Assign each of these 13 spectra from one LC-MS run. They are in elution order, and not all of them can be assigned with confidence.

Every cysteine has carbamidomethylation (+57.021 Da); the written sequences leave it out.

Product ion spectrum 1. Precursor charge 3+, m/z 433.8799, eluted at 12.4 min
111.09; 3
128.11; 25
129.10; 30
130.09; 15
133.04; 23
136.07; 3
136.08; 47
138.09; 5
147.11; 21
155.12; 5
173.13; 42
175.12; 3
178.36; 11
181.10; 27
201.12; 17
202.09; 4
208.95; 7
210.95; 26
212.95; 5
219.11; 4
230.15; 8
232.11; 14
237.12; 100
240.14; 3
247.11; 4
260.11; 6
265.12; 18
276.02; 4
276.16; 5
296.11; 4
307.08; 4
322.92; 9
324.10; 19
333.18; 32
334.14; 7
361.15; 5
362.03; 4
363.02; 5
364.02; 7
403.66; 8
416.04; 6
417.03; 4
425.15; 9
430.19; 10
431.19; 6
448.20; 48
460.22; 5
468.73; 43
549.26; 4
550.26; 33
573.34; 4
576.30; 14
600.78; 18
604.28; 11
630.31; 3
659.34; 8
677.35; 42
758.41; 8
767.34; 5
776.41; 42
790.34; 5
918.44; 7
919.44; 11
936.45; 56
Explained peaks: y1 147.11 | y2 276.16 | y3 333.18 | y4 448.20 | y5 576.30 | y6 677.35 | y7 776.41 | y8 936.45 | y8++ 468.73 | y9++ 550.26 | y10++ 600.78 | b2 201.12 | y1-H2O 129.10 | y1-NH3 130.09 | y4-H2O 430.19 | y6-H2O 659.34 | y7-H2O 758.41 | y8-H2O 918.44 | y8-NH3++ 460.22 | a2 173.13 | internal TK 230.15 | internal CV-CO 232.11 | internal TY-CO 237.12 | internal TY-H2O 247.11 | internal CV 260.11 | internal TY 265.12 | internal YC-CO 296.11 | internal YC 324.10 | internal CVT 361.15 | internal TYC 425.15 | C(cam) immonium 133.04 | Y immonium 136.08
Possible sequences:
* VTYCVTKDGEK: confident
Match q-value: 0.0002 | Order taken from the database: none

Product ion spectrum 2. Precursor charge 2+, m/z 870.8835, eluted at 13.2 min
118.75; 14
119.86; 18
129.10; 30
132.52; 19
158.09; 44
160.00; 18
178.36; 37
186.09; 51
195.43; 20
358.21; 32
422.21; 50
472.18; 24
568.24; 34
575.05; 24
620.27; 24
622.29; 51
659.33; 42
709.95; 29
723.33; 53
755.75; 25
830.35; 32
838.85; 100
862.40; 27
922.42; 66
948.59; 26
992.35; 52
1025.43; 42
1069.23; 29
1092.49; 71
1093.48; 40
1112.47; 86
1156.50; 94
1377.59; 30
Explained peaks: y4 422.21 | y6 622.29 | y7 723.33 | y9 922.42 | y11 1156.50 | b2 186.09 | b5 472.18 | y1-H2O 129.10 | y4-CH4SO 358.21 | y7-CH4SO 659.33 | y11-CH4SO 1092.49 | b6-NH3 568.24 | a2 158.09
Possible sequences:
* NANDGISM[Oxidation]AQTAEGAM[Oxidation]K: probable
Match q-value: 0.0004 | Order taken from the database: N1-A2, N3-G5, S7-M8, A9-Q10, A12-E13, G14-K17

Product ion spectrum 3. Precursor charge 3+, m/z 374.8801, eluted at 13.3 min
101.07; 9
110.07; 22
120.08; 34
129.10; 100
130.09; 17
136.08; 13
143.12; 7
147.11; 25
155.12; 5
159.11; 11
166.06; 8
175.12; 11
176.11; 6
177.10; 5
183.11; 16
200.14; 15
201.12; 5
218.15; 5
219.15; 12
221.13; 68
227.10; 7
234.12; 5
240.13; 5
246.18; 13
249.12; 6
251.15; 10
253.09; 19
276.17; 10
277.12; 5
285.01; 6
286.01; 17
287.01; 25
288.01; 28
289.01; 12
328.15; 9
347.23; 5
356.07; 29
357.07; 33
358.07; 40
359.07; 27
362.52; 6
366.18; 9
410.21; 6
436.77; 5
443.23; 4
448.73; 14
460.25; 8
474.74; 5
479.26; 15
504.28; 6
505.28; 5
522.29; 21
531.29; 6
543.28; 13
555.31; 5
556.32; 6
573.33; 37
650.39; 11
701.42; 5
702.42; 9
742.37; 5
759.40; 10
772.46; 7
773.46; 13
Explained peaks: y1 147.11 | y2 218.15 | y4 460.25 | y5 531.29 | y7 759.40 | y8++ 448.73 | y9++ 505.28 | b4 479.26 | b4++ 240.13 | y1-H2O 129.10 | y1-NH3 130.09 | y2-H2O 200.14 | y2-NH3 201.12 | y4-NH3 443.23 | y7-NH3 742.37 | Q immonium 101.07 | H immonium 110.07
Possible sequences:
* IIHDLANQAK: confident
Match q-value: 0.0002 | Order taken from the database: N7-Q8
Probable co-eluting peptide: TFVAKPETVK, charge 3, m/z 373.89; its peaks: y2 246.18 | b2 249.12 | y3 347.23 | y5 573.33 | y6 701.42 | y7 772.46

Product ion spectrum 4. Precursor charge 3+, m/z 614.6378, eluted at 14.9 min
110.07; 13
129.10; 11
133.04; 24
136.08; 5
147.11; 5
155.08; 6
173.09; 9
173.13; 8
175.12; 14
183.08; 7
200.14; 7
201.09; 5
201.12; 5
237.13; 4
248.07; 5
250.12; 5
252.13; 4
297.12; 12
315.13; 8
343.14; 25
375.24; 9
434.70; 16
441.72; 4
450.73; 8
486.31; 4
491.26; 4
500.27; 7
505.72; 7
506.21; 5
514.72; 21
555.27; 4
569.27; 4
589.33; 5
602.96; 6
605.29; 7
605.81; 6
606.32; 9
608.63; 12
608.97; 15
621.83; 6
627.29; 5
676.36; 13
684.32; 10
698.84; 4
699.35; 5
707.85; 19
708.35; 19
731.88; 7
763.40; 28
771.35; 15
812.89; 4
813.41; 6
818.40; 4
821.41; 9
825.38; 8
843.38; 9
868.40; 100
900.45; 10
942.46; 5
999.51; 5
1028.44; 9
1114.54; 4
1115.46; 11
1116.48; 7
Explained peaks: y1 175.12 | y3 375.24 | y5 589.33 | y6 676.36 | y7 763.40 | y8 900.45 | y8++ 450.73 | y9 999.51 | y9++ 500.27 | y10 1114.54 | y11++ 621.83 | y13++ 707.85 | y15++ 821.41 | b2 201.09 | b3 315.13 | b8 843.38 | b9 942.46 | b12++ 627.29 | y8-H2O++ 441.72 | y9-H2O++ 491.26 | y13-H2O++ 698.84 | y15-NH3++ 812.89 | b2-H2O 183.08 | b3-H2O 297.12 | b8-H2O 825.38 | a2 173.09 | precursor-H2O+++ 608.63 | precursor-NH3+++ 608.97 | internal SI-CO 173.13 | internal SI 201.12 | internal VH 237.13 | H immonium 110.07 | y13++ isotope 708.35
Possible sequences:
* EANLGDKDVHSSVDSIR: confident
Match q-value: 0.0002 | Order taken from the database: E1-A2, G5-D6, V13-D14, S15-I16

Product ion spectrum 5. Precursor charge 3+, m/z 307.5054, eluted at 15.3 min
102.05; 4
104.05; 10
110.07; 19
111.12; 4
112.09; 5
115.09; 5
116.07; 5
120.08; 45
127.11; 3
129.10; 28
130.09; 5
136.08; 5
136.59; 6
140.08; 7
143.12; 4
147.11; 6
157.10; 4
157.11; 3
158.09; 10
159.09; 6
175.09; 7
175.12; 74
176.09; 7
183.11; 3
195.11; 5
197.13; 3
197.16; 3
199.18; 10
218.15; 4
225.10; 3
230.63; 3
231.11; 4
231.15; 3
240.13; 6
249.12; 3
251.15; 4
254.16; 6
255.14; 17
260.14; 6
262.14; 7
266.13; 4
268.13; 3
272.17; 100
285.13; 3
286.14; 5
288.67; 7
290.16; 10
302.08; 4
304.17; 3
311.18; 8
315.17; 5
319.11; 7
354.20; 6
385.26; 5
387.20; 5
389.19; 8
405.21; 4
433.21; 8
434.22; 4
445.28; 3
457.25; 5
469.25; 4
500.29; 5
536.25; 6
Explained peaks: y1 175.12 | y2 272.17 | y2++ 136.59 | y3 385.26 | b2 260.14 | b3 389.19 | b4 536.25 | y1-H2O 157.11 | y1-NH3 158.09 | y2-H2O 254.16 | y2-NH3 255.14 | internal KEF-H2O 387.20 | internal KEF 405.21 | E immonium 102.05 | M immonium 104.05 | R-NH3 immonium 112.09 | F immonium 120.08
Possible sequences:
* MKEFIPR: probable
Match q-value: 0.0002 | Order taken from the database: M1-K2

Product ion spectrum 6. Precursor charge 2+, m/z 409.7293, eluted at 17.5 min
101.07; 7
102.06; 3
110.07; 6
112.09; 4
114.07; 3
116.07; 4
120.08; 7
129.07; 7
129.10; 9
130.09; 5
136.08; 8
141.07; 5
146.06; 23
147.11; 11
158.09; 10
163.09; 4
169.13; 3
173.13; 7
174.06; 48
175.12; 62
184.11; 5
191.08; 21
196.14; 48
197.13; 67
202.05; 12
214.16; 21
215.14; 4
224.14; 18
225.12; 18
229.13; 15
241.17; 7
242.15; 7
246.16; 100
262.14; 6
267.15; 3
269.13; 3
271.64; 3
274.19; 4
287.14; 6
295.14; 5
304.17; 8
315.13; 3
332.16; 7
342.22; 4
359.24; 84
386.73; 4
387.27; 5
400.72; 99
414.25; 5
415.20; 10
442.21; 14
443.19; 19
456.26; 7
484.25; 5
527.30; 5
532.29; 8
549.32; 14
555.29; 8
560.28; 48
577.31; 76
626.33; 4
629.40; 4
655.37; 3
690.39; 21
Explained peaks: y1 175.12 | y3 359.24 | y5 577.31 | y6 690.39 | b2 242.15 | y1-NH3 158.09 | y3-NH3 342.22 | y5-NH3 560.28 | b2-H2O 224.14 | b2-NH3 225.12 | b4-H2O 442.21 | b4-NH3 443.19 | b6-H2O 626.33 | a1 101.07 | a2 214.16 | precursor-H2O++ 400.72 | R-NH3 immonium 112.09
Possible sequences:
* QLAM[Oxidation]ALR: likely
* QLAM[Oxidation]LAR: unlikely
The order of two neighbouring residues is in doubt.

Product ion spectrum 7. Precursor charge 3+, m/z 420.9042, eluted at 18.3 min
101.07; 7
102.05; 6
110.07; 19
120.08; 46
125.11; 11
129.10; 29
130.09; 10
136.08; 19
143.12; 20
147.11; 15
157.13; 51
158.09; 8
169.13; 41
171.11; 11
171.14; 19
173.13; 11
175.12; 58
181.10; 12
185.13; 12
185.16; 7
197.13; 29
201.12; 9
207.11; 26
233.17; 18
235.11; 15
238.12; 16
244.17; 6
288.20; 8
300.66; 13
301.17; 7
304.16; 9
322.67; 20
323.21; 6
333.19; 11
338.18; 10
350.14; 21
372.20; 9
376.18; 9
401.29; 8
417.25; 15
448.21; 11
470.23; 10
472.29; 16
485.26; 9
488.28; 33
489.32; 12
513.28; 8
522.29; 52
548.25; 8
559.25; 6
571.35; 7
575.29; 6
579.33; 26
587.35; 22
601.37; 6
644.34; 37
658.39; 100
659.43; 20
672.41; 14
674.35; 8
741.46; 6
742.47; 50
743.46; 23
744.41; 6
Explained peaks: y1 175.12 | y2 304.16 | y3 417.25 | y5 587.35 | b5 575.29 | b6 674.35 | y1-NH3 158.09 | E immonium 102.05
Possible sequences:
* MDKSIVVAIER: probable
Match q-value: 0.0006 | Order taken from the database: M1-I5, V7-A8

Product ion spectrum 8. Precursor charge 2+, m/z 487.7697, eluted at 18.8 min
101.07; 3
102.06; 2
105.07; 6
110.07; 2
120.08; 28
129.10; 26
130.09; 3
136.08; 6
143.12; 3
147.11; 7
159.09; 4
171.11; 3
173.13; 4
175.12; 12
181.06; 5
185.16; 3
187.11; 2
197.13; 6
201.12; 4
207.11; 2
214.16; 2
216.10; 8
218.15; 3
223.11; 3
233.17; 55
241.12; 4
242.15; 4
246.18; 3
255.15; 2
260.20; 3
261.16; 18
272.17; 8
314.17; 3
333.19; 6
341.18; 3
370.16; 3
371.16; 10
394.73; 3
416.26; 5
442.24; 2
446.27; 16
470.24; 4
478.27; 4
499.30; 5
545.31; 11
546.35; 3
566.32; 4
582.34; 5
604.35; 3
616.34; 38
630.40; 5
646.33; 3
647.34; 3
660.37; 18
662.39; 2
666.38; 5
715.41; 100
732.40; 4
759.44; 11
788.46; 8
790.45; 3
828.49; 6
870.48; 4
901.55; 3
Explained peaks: y1 147.11 | y2 260.20 | y3 446.27 | y5 630.40 | y6 759.44 | b2 216.10 | y1-H2O 129.10 | y1-NH3 130.09 | y7-NH3 870.48 | Q immonium 101.07 | E immonium 102.06 | W immonium 159.09
Possible sequences:
* SQEAIWIK: probable
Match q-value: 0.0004 | Order taken from the database: S1-Q2, A4-I5
Probable co-eluting peptide: KSLTEIKDVLASR, charge 3, m/z 487.29; its peaks: y1 175.12 | y3 333.19 | y6 660.37 | y7 788.46 | y8 901.55

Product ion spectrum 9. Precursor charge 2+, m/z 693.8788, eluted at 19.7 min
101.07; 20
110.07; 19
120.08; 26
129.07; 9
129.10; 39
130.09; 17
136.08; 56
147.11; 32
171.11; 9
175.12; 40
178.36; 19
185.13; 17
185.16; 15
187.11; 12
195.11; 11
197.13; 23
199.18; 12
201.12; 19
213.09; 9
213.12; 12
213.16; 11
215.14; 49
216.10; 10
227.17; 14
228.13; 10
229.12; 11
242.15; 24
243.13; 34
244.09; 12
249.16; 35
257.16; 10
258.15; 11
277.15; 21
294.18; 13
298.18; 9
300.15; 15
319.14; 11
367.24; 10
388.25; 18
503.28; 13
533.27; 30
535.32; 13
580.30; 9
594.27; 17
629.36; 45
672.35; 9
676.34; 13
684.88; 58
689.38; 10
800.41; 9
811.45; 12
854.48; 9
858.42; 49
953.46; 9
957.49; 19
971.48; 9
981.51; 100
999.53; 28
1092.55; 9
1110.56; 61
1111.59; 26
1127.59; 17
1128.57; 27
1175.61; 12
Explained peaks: y1 175.12 | y5 533.27 | y11++ 629.36 | b2 243.13 | b3 300.15 | b7 854.48 | y6-NH3 672.35 | y7-NH3 858.42 | y8-NH3 957.49 | y10-NH3 1127.59 | a2 215.14 | precursor-H2O++ 684.88
Possible sequences:
* EIGLVWRPSSSR: probable
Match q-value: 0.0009 | Order taken from the database: L4-R7, P8-S11

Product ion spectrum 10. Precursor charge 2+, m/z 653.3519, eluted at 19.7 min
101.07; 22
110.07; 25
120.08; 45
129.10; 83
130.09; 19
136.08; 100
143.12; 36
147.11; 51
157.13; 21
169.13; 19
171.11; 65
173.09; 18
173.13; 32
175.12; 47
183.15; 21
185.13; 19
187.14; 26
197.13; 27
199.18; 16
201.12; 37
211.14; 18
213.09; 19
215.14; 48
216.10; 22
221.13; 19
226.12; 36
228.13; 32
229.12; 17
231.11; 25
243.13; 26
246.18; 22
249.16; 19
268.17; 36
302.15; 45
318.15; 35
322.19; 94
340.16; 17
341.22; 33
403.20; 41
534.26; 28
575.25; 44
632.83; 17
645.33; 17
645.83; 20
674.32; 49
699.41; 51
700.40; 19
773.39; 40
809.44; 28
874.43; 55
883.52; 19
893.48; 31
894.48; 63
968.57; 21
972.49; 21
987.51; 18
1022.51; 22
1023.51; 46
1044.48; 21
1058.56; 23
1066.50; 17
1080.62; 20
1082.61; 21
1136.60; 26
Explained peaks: y1 147.11 | y2 246.18 | y8 893.48 | y9 1022.51 | b2 171.11 | y1-H2O 129.10 | y1-NH3 130.09 | a2 143.12 | Q immonium 101.07 | Y immonium 136.08
Possible sequences:
* VALEGEYQAVVK: probable
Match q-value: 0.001 | Order taken from the database: V1-A2, G5-V10

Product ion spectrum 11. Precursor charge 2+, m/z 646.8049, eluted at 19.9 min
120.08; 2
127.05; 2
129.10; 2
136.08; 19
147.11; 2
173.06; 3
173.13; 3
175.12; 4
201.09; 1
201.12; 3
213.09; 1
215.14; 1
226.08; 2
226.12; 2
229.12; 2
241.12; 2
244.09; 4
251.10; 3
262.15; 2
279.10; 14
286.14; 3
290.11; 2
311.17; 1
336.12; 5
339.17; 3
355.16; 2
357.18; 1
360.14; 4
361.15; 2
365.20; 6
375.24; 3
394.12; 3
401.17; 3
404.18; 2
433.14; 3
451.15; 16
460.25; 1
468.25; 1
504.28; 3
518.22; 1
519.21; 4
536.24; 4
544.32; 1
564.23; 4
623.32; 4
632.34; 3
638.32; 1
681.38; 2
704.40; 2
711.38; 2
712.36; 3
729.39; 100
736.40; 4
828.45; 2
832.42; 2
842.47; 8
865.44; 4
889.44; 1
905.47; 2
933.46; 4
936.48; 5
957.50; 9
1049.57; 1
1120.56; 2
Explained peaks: y1 175.12 | y2 262.15 | y3 375.24 | y4 504.28 | y5 632.34 | y6 729.39 | y6++ 365.20 | y7 842.47 | y8 957.50 | y9 1120.56 | b2 173.06 | b3 336.12 | b4 451.15 | b5 564.23 | y6-H2O 711.38 | y6-NH3 712.36 | b4-H2O 433.14 | a5 536.24 | internal LS-CO 173.13 | internal LS 201.12 | internal PQ 226.12 | internal DI 229.12 | internal DY-CO 251.10 | internal DY 279.10 | internal PQE 355.16 | internal DYD 394.12 | internal IPQE 468.25 | Y immonium 136.08
Possible sequences:
* GDYDIPQELSR: probable
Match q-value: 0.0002 | Order taken from the database: G1-D2

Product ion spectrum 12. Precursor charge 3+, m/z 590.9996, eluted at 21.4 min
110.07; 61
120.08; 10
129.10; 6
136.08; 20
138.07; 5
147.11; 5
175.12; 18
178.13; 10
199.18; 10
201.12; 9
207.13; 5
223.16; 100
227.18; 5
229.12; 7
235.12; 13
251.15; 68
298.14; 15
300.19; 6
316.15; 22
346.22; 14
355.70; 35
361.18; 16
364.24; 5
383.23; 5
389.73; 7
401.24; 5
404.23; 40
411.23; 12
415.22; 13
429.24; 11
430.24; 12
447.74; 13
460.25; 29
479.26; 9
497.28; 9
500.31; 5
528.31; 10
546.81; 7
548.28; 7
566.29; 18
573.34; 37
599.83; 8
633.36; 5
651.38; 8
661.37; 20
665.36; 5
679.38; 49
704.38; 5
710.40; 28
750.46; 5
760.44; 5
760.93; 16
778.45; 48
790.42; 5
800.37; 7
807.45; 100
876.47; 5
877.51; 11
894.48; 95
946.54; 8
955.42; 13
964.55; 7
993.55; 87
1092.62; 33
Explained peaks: y1 175.12 | y3 361.18 | y4 460.25 | y5 573.34 | y6 710.40 | y6++ 355.70 | y7 807.45 | y7++ 404.23 | y8 894.48 | y8++ 447.74 | y9 993.55 | y9++ 497.28 | y10 1092.62 | y10++ 546.81 | y13++ 704.38 | y14++ 760.93 | b2 251.15 | b3 364.24 | b4 479.26 | b5 566.29 | b6 679.38 | b7 778.45 | b7++ 389.73 | b8 877.51 | b9 964.55 | b11++ 599.83 | y7-NH3 790.42 | y8-H2O 876.47 | b3-H2O 346.22 | b5-H2O 548.28 | b6-H2O 661.37 | b7-H2O 760.44 | b9-H2O 946.54 | a2 223.16 | a6 651.38 | a7 750.46 | internal IL-CO 199.18 | internal SL 201.12 | internal PH-CO 207.13 | internal IL 227.18 | internal LD 229.12 | internal PH 235.12 | internal LDS-H2O 298.14 | internal SLV 300.19 | internal LDS 316.15 | internal DSLV 415.22 | internal ILDS 429.24 | H immonium 110.07
Possible sequences:
* HILDSLVVSPHLVGER: confident
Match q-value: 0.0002 | Order taken from the database: H1-I2, G14-E15

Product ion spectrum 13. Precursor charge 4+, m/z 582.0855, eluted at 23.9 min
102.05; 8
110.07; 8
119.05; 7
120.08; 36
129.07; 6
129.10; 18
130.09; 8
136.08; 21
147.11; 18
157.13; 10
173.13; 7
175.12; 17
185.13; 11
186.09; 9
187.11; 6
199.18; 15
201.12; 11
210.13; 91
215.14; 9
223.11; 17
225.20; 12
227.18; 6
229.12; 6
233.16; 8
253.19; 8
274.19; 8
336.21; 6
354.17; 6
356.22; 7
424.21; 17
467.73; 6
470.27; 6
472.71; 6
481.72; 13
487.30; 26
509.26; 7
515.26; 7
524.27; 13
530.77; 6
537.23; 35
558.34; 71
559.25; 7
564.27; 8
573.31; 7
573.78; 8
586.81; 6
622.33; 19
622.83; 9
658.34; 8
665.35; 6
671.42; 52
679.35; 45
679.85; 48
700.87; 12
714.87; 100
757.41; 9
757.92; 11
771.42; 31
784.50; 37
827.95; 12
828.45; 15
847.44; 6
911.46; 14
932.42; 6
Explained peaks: y1 175.12 | y2 274.19 | y4 487.30 | y5 558.34 | y6 671.42 | y6++ 336.21 | y7 784.50 | b11++ 586.81 | b12++ 622.33 | b13++ 679.35 | b14++ 714.87 | b15++ 771.42 | b16++ 827.95 | y4-NH3 470.27 | b8-H2O 847.44 | internal GA 129.07 | internal LA-CO 157.13 | internal LA 185.13 | internal AN 186.09 | internal LL-CO 199.18 | internal LL 227.18 | E immonium 102.05 | H immonium 110.07 | F immonium 120.08 | b13++ isotope 679.85 | b16++ isotope 828.45
Possible sequences:
* IGAEFHLPHGLANALLIANVVR: probable
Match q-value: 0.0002 | Order taken from the database: I1-L11, N19-V20

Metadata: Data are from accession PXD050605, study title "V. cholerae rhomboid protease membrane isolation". The sample derives from Vibrio cholerae O1 biovar El Tor str. N16961. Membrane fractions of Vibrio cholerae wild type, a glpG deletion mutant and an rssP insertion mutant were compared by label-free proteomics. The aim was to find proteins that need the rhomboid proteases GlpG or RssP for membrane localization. Protein cleavage by trypsin. Tandem mass spectra were obtained on Orbitrap Fusion Lumos.